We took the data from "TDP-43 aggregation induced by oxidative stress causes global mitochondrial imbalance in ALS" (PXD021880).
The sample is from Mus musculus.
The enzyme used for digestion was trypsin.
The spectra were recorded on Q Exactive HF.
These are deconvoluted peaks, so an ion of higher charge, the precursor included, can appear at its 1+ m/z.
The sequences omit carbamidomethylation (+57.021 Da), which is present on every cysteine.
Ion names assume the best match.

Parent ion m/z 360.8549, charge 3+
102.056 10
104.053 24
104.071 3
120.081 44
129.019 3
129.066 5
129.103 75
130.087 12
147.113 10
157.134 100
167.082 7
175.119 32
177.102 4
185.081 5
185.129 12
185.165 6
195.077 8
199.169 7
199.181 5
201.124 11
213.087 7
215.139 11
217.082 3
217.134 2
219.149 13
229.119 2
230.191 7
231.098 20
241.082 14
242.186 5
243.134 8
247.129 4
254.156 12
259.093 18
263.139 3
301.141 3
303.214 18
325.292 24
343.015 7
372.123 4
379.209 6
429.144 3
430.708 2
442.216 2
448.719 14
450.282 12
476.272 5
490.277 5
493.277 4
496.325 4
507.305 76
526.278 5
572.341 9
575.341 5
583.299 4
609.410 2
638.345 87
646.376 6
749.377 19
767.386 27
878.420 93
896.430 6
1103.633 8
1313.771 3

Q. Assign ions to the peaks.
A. 157.134 a2; 878.420 y7-H2O; 638.345 y5; 507.305 y4; 120.081 imm(F); 175.119 y1; 767.386 y6; 104.053 imm(M); 231.098 EE-CO internal; 749.377 y6-H2O; 259.093 EE internal; 303.214 y2; 448.719 y7++; 241.082 EE-H2O internal; 254.156 y4++; 450.282 y3; 185.129 b2; 215.139 IE-CO internal; 102.056 imm(E); 243.134 IE internal; 896.430 y7; 490.277 y4-NH3; 217.134 y3-NH3++

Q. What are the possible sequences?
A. AIEEMGFKR (near certain, 99%)

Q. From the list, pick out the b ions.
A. b2.

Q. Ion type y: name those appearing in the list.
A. y1, y2, y3, y4, y5, y6 and y7.

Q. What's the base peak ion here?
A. m/z 157.134: a2, the first 2 residues (AI), charge 1+, minus CO.

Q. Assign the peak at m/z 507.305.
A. At m/z 507.305 the ion is y4, which denotes the last 4 residues (GFKR), charge 1+.